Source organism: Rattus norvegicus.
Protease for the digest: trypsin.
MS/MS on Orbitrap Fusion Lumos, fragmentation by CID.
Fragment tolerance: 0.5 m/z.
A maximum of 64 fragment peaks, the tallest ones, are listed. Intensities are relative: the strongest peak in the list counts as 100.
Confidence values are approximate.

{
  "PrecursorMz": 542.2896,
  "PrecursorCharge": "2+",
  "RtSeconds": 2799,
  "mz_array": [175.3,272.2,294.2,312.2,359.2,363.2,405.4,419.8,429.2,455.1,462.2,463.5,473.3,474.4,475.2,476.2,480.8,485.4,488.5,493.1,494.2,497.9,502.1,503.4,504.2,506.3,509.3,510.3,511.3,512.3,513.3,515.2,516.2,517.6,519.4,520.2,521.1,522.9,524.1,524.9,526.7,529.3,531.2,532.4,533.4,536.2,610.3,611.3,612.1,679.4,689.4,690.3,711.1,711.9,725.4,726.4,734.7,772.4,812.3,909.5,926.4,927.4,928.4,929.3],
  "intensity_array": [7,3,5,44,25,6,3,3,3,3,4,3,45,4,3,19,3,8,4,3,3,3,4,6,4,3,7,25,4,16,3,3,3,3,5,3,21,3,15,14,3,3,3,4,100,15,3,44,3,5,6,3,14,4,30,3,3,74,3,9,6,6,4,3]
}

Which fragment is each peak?
y(1)	175.3
y(3)	359.2
y(5)	611.3
b(3)	473.3
b(4)	610.3
b(5)	725.4
b(7)	909.5
precursor-H2O++	533.4
y(5) iso1	612.1

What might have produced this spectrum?
* [TMT6plex]-GADHDLAR - 95%

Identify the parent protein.
All-trans-retinol 13,14-reductase (Retsat, Q8VHE9), residues 535 to 542.

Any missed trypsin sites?
No missed cleavages.

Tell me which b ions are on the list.
b3, b4, b5 and b7.

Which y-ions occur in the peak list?
y1, y3 and y5.